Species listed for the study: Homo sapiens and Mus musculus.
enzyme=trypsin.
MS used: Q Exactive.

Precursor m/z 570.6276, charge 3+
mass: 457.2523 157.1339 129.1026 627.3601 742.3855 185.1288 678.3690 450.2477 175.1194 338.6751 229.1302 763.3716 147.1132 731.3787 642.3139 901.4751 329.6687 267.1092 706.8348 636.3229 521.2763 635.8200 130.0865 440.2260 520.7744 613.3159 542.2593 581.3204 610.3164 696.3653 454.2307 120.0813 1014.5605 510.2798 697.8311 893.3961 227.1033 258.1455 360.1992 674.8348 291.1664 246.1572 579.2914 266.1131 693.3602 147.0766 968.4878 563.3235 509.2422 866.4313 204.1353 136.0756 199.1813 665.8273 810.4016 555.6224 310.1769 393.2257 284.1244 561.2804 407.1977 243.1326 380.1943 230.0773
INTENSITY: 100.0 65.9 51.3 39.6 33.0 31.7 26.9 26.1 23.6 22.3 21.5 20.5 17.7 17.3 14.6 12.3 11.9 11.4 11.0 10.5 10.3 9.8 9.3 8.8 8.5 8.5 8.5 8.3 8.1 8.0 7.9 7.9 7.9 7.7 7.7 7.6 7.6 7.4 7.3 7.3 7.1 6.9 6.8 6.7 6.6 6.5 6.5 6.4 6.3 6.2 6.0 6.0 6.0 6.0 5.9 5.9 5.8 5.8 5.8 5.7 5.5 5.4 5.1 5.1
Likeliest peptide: ALIEHEM(+15.99)KN(+0.98)GIPANR (99%)
Modified residues: oxidation on M7 and deamidation on N9 | Mass error: +2.5 ppm | Bonds covered: 9 of 14 | Order not fixed by the main ion series: A1-L2, H5-E6, M7-K8, G10-I11, A13-N14
What each peak is: 457.2523 -> y(4); 157.1339 -> a(2); 627.3601 -> y(6); 742.3855 -> y(7); 185.1288 -> b(2); 175.1194 -> y(1); 229.1302 -> y(4)²⁺; 763.3716 -> y(13)²⁺; 731.3787 -> y(13)-CH4SO²⁺; 642.3139 -> y(11)²⁺; 267.1092 -> internal EH; 706.8348 -> y(12)²⁺; 440.2260 -> y(4)-NH3; 542.2593 -> b(9)²⁺; 610.3164 -> y(11)-CH4SO²⁺; 697.8311 -> y(12)-H2O²⁺; 360.1992 -> y(3); 674.8348 -> y(12)-CH4SO²⁺; 693.3602 -> b(6); 968.4878 -> b(8); 243.1326 -> internal IE; 380.1943 -> internal IEH